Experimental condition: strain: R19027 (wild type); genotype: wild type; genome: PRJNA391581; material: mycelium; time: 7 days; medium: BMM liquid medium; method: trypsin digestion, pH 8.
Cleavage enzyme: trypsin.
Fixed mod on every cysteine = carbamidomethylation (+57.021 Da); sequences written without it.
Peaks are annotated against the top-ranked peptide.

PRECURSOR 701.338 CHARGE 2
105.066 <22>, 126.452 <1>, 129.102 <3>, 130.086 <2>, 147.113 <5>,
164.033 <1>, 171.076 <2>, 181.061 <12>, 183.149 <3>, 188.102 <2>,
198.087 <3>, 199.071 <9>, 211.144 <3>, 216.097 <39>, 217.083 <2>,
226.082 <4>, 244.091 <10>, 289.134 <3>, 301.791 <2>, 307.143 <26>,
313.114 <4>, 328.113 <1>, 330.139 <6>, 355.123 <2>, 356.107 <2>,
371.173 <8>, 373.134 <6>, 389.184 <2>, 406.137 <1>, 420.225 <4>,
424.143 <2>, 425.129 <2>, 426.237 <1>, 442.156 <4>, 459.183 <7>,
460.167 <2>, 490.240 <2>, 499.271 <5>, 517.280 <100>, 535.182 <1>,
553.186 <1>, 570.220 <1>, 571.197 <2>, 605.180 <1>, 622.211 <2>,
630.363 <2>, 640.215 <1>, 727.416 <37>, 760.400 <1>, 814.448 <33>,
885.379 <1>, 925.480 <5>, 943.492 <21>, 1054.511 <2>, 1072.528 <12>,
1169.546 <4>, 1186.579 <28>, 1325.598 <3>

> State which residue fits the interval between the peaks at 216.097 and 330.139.
Difference 114.042, in line with asparagine (N) (residue mass 114.043).

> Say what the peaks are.
147.113: y1 +K
307.143: y2 +C
420.225: y3 +L
517.280: y4 +P
630.363: y5 +L
727.416: y6 +P
814.448: y7 +S
943.492: y8 +E
1072.528: y9 +E
1186.579: y10 +N
216.097: b2 +SQ
330.139: b3 +N
459.183: b4 +E
129.102: y1-H2O
130.086: y1-NH3
289.134: y2-H2O
499.271: y4-H2O
925.480: y8-H2O
1054.511: y9-H2O
1169.546: y10-NH3
198.087: b2-H2O
199.071: b2-NH3
313.114: b3-NH3
442.156: b4-NH3
570.220: b5-H2O
571.197: b5-NH3
188.102: a2
183.149: PL-CO internal
211.144: PL internal
217.083: ES internal
226.082: NE-H2O internal
244.091: NE internal
355.123: NEE-H2O internal
371.173: PLC internal
373.134: NEE internal
460.167: NEES internal

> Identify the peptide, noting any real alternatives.
SQNEESPLPLCK 0.99

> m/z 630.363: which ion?
m/z 630.363, ion y5, the last 5 residues (LPLCK), charge 1+.

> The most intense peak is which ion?
It is y4 at m/z 517.280: the last 4 residues (PLCK), charge 1+.